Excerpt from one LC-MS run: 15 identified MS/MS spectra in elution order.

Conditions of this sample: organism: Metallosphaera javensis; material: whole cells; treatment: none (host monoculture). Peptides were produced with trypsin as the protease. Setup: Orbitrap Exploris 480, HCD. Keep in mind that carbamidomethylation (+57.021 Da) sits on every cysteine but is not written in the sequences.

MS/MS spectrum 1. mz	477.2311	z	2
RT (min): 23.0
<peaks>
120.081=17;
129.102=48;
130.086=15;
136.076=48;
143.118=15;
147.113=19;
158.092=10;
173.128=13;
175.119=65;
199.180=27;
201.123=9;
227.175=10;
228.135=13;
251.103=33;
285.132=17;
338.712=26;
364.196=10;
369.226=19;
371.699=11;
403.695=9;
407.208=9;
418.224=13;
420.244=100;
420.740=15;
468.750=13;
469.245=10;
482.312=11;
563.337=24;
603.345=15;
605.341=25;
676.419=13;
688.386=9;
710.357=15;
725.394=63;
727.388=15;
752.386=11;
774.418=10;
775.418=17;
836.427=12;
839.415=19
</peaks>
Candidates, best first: {"FHEVFM[+15.9949]K": "fairly confident, 90%"}
Monoisotopic mass: 952.4477 Da
Backbone bonds with an ion: 3 of 6
Order not shown by the fragments: E3-M6
Interpreted peaks: 120.08 imm F, 129.10 y1-H2O, 130.09 y1-NH3, 147.11 y1, 285.13 b2, 371.70 y6-CH4SO^2, 403.70 y6^2

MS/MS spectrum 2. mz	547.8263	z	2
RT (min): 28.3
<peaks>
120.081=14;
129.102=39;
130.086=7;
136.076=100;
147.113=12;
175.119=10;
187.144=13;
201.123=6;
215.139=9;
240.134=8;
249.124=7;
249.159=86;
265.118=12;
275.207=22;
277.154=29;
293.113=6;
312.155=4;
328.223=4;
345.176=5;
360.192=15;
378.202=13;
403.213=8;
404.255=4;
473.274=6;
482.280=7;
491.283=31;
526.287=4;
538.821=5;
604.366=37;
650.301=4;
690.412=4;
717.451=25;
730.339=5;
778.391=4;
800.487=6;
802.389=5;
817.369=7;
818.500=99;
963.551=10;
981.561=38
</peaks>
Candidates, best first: {"IYTILSEKK": "confident, 99%"}
Monoisotopic mass: 1093.6383 Da
Backbone bonds with an ion: 7 of 8
Order not shown by the fragments: S6-E7
Interpreted peaks: 129.10 y1-H2O, 130.09 y1-NH3, 136.08 imm Y, 147.11 y1, 187.14 internal-TI-CO, 201.12 internal-LS, 215.14 internal-TI, 249.16 a2, 265.12 internal-YT, 275.21 y2, 277.15 b2, 328.22 internal-TIL, 345.18 internal-SEK, 360.19 b3-H2O, 378.20 b3, 473.27 b4-H2O, 482.28 y8-H2O^2, 491.28 b4, 538.82 precursor-H2O^2, 604.37 b5, 717.45 y6, 800.49 y7-H2O, 818.50 y7, 963.55 y8-H2O, 981.56 y8

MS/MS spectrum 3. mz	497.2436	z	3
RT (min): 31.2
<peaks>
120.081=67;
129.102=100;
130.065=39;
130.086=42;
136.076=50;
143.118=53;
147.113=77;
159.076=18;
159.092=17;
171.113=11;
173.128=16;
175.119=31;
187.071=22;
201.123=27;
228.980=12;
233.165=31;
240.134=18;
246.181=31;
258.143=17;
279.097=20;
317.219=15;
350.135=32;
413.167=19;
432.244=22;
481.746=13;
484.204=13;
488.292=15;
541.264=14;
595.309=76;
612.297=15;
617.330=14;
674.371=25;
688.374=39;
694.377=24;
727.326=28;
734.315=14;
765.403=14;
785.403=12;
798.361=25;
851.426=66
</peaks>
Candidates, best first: {"KEEWDQGEEIVK": "fairly confident, 90%"}
Monoisotopic mass: 1488.7096 Da
Backbone bonds with an ion: 4 of 11
Order not shown by the fragments: K1-E2, E3-Q6, G7-I10
Interpreted peaks: 129.10 y1-H2O, 130.09 y1-NH3, 147.11 y1, 159.09 imm W, 240.13 b2-H2O, 246.18 y2, 258.14 b2, 674.37 y6, 785.40 y7-NH3

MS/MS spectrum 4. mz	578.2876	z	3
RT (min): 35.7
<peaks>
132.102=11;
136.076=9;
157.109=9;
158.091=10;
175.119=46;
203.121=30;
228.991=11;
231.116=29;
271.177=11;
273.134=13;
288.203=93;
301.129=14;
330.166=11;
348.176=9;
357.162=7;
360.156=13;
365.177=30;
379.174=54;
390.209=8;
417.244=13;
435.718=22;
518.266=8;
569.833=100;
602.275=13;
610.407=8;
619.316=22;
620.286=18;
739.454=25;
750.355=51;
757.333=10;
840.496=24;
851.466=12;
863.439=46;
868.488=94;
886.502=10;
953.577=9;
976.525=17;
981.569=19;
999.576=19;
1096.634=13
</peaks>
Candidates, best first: {"HYAFTHLIMTQGASR": "fairly confident, 90%"}
Monoisotopic mass: 1731.8515 Da
Backbone bonds with an ion: 9 of 14
Order not shown by the fragments: H1-Y2, A3-T5, G12-S14
Interpreted peaks: 136.08 imm Y, 157.11 y1-H2O, 158.09 y1-NH3, 175.12 y1, 273.13 a2, 301.13 b2, 379.17 b6^2, 390.21 y4, 435.72 b7^2, 518.27 y5, 602.28 b5-H2O, 619.32 y6, 620.29 b5, 750.36 y7, 757.33 b6, 863.44 y8, 976.53 y9
Likely interfering peptide: RIQVLEELR, 2+, precursor 578.34. Ions: 288.20 y2, 417.24 y3, 610.41 b5, 868.49 b7, 886.50 y7, 981.57 b8, 999.58 y8

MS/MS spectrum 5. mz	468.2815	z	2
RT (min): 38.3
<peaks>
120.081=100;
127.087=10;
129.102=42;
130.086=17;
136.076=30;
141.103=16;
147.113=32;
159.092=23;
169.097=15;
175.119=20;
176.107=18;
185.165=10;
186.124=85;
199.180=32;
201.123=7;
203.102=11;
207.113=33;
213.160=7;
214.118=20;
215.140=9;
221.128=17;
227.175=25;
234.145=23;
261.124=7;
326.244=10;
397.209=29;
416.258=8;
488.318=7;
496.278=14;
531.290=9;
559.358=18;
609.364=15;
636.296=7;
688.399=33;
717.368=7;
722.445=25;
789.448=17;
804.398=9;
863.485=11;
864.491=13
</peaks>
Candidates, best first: {"NVLLVYSK": "confident, 99%"}
Monoisotopic mass: 934.5488 Da
Backbone bonds with an ion: 6 of 7
Order not shown by the fragments: N1-V2
Interpreted peaks: 129.10 y1-H2O, 130.09 y1-NH3, 136.08 imm Y, 147.11 y1, 186.12 a2, 214.12 b2, 234.15 y2, 326.24 internal-VLL, 397.21 y3, 496.28 y4, 609.36 y5, 722.45 y6, 789.45 b7

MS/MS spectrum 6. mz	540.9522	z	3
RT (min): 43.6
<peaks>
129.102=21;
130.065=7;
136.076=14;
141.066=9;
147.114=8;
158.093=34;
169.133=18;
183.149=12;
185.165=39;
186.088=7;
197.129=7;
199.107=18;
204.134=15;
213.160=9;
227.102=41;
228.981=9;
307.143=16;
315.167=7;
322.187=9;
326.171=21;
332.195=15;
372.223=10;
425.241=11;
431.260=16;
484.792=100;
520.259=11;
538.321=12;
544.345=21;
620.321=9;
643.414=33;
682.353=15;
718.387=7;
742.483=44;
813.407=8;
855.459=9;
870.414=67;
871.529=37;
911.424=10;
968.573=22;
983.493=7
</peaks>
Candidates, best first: {"NAPVSIKDLYNVCK": "fairly confident, 90%"}
Monoisotopic mass: 1619.8341 Da
Backbone bonds with an ion: 6 of 13
Order not shown by the fragments: N1-A2, P3-V4, S5-K7, D8-Y10, N11-V12
Interpreted peaks: 129.10 y1-H2O, 136.08 imm Y, 147.11 y1, 158.09 a2, 186.09 b2, 307.14 y2, 520.26 y4, 620.32 y10^2, 718.39 y12^2, 911.42 y7

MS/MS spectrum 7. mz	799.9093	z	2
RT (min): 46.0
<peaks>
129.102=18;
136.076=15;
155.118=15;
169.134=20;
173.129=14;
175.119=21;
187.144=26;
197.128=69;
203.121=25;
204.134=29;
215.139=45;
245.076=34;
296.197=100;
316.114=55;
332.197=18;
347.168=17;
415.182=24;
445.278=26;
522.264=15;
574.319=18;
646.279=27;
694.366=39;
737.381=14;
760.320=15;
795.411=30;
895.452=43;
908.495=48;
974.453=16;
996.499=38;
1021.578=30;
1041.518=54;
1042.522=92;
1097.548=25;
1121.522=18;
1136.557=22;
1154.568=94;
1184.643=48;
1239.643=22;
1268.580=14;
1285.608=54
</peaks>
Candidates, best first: {"DEAVYILTPHGVER": "confident, 99%"}
Monoisotopic mass: 1597.8100 Da
Backbone bonds with an ion: 8 of 13
Order not shown by the fragments: D1-E2, P9-E13
Interpreted peaks: 136.08 imm Y, 175.12 y1, 245.08 b2, 316.11 b3, 415.18 b4, 694.37 y6, 795.41 y7, 908.50 y8, 1021.58 y9, 1184.64 y10

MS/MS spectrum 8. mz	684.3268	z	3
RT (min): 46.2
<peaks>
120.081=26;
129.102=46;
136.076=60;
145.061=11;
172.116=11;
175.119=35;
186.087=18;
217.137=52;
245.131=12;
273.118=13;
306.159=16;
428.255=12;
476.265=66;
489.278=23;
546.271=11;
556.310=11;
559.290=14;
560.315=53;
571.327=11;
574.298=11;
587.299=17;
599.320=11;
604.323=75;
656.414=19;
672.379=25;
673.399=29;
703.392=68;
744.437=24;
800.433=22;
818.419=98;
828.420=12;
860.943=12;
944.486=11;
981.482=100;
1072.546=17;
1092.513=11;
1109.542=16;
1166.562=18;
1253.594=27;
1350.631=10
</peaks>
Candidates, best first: {"TYHAWGMTETEAIATVNR": "fairly confident, 90%"}
Monoisotopic mass: 2049.9578 Da
Backbone bonds with an ion: 5 of 17
Order not shown by the fragments: T1-E11, T15-N17
Interpreted peaks: 136.08 imm Y, 175.12 y1, 489.28 y4, 560.32 y5, 673.40 y6, 744.44 y7

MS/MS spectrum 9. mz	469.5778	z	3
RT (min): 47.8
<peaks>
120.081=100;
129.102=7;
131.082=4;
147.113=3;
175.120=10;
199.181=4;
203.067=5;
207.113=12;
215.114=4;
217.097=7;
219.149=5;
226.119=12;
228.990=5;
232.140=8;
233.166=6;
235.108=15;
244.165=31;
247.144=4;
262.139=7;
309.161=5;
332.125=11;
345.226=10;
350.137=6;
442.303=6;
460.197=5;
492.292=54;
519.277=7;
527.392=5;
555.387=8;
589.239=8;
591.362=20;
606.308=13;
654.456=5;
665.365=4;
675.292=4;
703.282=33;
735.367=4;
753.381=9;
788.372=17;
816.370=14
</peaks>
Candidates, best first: {"GRDMENLVFLGR": "confident, 99%"}
Monoisotopic mass: 1405.7136 Da
Backbone bonds with an ion: 8 of 11
Order not shown by the fragments: G1-M4
Interpreted peaks: 120.08 imm F, 175.12 y1, 215.11 y2-NH3, 219.15 internal-VF-CO, 232.14 y2, 247.14 internal-VF, 345.23 y3, 460.20 b4, 492.29 y4, 589.24 b5, 591.36 y5, 675.29 a6, 703.28 b6, 788.37 a7, 816.37 b7
Likely interfering peptide: KLSIIVFSGTVDK, 3+, precursor 469.61. Ions: 147.11 y1, 262.14 y2, 442.30 b4, 519.28 y5, 555.39 b5, 606.31 y6, 654.46 b6, 753.38 y7

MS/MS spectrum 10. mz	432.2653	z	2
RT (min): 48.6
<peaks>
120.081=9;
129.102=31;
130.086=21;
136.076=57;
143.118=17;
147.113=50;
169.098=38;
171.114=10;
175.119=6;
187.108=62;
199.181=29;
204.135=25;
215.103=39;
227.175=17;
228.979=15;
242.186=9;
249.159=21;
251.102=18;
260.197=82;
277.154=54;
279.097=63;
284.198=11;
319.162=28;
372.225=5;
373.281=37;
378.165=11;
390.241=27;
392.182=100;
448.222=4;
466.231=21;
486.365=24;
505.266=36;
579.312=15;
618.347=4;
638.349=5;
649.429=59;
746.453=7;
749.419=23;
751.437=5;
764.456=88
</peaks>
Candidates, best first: {"VDYLILK": "confident, 99%"}
Monoisotopic mass: 862.5164 Da
Backbone bonds with an ion: 6 of 6
Order not shown by the fragments: none
Interpreted peaks: 129.10 y1-H2O, 130.09 y1-NH3, 136.08 imm Y, 147.11 y1, 187.11 a2, 199.18 internal-LI-CO, 215.10 b2, 227.18 internal-LI, 242.19 y2-H2O, 249.16 internal-YL-CO, 251.10 internal-DY-CO, 260.20 y2, 277.15 internal-YL, 279.10 internal-DY, 373.28 y3, 378.17 b3, 390.24 internal-YLI, 392.18 internal-DYL, 486.37 y4, 505.27 internal-DYLI, 649.43 y5, 764.46 y6

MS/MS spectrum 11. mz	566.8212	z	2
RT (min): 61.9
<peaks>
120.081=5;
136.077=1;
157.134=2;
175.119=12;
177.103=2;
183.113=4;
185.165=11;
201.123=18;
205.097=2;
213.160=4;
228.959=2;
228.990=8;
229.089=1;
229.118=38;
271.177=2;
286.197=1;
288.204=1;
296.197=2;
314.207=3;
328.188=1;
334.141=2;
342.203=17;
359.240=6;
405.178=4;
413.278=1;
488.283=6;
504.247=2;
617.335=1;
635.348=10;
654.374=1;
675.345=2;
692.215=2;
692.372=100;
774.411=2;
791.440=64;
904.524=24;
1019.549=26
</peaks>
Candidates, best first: {"IDIVGFEAIR": "confident, 99%"}
Monoisotopic mass: 1131.6288 Da
Backbone bonds with an ion: 9 of 9
Order not shown by the fragments: none
Interpreted peaks: 120.08 imm F, 175.12 y1, 177.10 internal-GF-CO, 185.17 internal-IV-CO, 201.12 a2, 205.10 internal-GF, 213.16 internal-IV, 229.12 b2, 271.18 y2-NH3, 288.20 y2, 314.21 a3, 328.19 internal-DIV, 334.14 internal-GFE, 342.20 b3, 359.24 y3, 405.18 internal-GFEA, 488.28 y4, 617.34 y5-H2O, 635.35 y5, 675.35 y6-NH3, 692.37 y6, 774.41 b7, 791.44 y7, 904.52 y8, 1019.55 y9

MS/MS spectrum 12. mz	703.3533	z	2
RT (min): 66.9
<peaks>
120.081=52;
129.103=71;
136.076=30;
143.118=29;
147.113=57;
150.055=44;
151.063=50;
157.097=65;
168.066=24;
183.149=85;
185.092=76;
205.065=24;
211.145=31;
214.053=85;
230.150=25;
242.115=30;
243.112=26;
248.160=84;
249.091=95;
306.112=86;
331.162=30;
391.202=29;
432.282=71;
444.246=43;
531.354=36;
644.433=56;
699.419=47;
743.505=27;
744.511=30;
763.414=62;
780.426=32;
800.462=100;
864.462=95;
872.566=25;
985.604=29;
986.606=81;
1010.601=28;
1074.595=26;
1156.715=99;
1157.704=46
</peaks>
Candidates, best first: {"EDSPITGALSLM[+15.9949]R": "fairly confident, 90%"}
Monoisotopic mass: 1404.6919 Da
Backbone bonds with an ion: 3 of 12
Order not shown by the fragments: E1-S3, P4-I5, G7-R13
Interpreted peaks: 699.42 y7-CH4SO, 763.41 y7, 800.46 y8-CH4SO, 864.46 y8, 1010.60 y10-CH4SO, 1074.60 y10
Likely interfering peptide: TM[+15.9949]GLNQVIVAITK, 2+, precursor 702.40. Ions: 147.11 y1, 248.16 y2, 249.09 b2, 306.11 b3, 432.28 y4, 531.35 y5, 644.43 y6, 743.51 y7, 985.60 y9

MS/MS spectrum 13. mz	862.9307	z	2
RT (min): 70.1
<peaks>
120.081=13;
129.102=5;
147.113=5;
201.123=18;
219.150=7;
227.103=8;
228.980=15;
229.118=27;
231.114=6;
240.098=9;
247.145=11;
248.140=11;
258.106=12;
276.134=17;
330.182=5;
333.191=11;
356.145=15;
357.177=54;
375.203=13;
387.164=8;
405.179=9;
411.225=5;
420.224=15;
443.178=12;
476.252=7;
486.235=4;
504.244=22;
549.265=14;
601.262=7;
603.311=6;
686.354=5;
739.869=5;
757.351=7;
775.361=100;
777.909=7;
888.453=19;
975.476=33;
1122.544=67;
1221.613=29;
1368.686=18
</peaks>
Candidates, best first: {"VEQFIFSLPEDSWK": "fairly confident, 90%"}
Monoisotopic mass: 1723.8457 Da
Backbone bonds with an ion: 6 of 13
Order not shown by the fragments: V1-E2, I5-D11
Interpreted peaks: 120.08 imm F, 129.10 y1-H2O, 147.11 y1, 201.12 a2, 229.12 b2, 333.19 y2, 357.18 b3, 387.16 internal-EQF-H2O, 405.18 internal-EQF, 420.22 y3, 476.25 a4, 486.24 b4-H2O, 504.24 b4, 739.87 y12-H2O^2, 1221.61 y10, 1368.69 y11

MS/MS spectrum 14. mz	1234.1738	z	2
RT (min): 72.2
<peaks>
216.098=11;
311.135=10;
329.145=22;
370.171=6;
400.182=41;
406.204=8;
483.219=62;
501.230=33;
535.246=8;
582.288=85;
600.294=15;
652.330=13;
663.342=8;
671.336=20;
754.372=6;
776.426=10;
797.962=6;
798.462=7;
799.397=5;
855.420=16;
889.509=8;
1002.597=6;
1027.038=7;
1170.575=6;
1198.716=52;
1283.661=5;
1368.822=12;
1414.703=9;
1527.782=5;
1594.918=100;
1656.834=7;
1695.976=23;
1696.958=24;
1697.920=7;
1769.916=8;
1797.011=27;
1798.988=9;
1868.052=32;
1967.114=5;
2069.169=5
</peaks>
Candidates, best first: {"[+42.0106]-ASQATVATTPEGIPVIILKEGSSR": "confident, 99%"}
Monoisotopic mass: 2466.3330 Da
Backbone bonds with an ion: 15 of 23
Order not shown by the fragments: A1-Q3, P10-E11, G12-I13, P14-V15, G21-R24
Interpreted peaks: 216.10 internal-SQ, 311.14 b3-H2O, 329.15 b3, 400.18 b4, 406.20 y4, 483.22 b5-H2O, 501.23 b5, 535.25 y5, 582.29 b6-H2O, 600.29 b6, 663.34 y6, 671.34 b7, 754.37 b8-H2O, 776.43 y7, 797.96 y15^2, 798.46 y15^2 13C, 855.42 b9-H2O, 889.51 y8, 1002.60 y9, 1198.72 y11, 1368.82 y13, 1594.92 y15, 1695.98 y16, 1797.01 y17, 1868.05 y18, 1967.11 y19

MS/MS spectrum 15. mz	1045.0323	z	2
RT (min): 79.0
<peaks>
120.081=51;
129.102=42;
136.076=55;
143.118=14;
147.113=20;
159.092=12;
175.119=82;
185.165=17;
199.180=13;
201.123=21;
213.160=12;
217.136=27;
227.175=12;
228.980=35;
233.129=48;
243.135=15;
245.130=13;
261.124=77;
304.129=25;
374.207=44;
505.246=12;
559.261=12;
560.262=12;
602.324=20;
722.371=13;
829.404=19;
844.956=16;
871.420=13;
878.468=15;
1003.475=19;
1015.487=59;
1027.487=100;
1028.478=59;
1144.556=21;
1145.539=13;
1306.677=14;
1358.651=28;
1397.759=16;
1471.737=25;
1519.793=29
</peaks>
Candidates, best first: {"MIPYLIDVESVFDFSSVK": "fairly confident, 90%"}
Monoisotopic mass: 2088.0489 Da
Backbone bonds with an ion: 7 of 17
Order not shown by the fragments: M1-I2, P3-Y4, D7-V8, E9-V11, F12-V17
Interpreted peaks: 120.08 imm F, 129.10 y1-H2O, 136.08 imm Y, 147.11 y1, 217.14 a2, 245.13 b2, 374.21 internal-IPY, 505.25 b4, 829.40 y7, 1144.56 y10, 1358.65 y12, 1471.74 y13